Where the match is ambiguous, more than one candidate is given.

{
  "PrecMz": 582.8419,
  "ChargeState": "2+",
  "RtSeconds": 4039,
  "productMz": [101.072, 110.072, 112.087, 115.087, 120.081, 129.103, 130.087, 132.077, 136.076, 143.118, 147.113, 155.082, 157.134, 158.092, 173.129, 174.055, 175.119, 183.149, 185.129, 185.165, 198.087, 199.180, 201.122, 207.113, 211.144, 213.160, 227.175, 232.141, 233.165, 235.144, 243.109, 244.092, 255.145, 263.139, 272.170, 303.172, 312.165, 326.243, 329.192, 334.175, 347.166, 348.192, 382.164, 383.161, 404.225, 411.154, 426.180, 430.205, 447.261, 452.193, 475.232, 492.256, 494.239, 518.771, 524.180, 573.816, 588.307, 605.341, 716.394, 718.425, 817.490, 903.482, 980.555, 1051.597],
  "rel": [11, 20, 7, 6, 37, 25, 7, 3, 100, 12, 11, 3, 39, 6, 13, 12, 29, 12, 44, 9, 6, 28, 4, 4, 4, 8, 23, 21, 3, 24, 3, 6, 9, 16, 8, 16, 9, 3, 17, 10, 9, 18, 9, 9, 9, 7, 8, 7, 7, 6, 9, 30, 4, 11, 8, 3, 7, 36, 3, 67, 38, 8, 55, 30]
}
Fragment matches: [(175.119, "y1 +R"), (272.170, "y2 +P"), (329.192, "y3 +G"), (492.256, "y4 +Y"), (605.341, "y5 +L"), (303.172, "y5²⁺"), (718.425, "y6 +L"), (817.490, "y7 +V"), (980.555, "y8 +Y"), (1051.597, "y9 +A"), (185.129, "b2 +IA"), (348.192, "b3 +Y"), (447.261, "b4 +V"), (158.092, "y1-NH3"), (255.145, "y2-NH3"), (312.165, "y3-NH3"), (475.232, "y4-NH3"), (157.134, "a2"), (155.082, "int. GP"), (185.165, "int. VL-CO"), (199.180, "int. LL-CO"), (213.160, "int. VL"), (227.175, "int. LL"), (235.144, "int. YV-CO"), (263.139, "int. YV"), (326.243, "int. VLL"), (334.175, "int. AYV"), (112.087, "imm R-NH3"), (136.076, "imm Y")]
Proposed peptides:
1) IAYVLLYGPR (confidence 99%)
PTMs: none | Chemical formula: C57H89N13O13 | Monoisotopic mass: 1163.6703 Da | Explained intensity: 68% | Protein match: Ubiquitin carboxyl-terminal hydrolase 14 (USP14, P54578) | Position in protein: 474-483 | Observed mass: 1163.669 Da | Order not shown by the fragments: none

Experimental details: The sample was sourced from Homo sapiens. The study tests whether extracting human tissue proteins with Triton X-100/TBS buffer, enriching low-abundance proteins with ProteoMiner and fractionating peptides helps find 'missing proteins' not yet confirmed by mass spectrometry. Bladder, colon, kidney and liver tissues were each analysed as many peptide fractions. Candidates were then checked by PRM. The sample: material: liver tissue; method: LC-MS/MS, Q Exactive HF. Peptides were fragmented with HCD.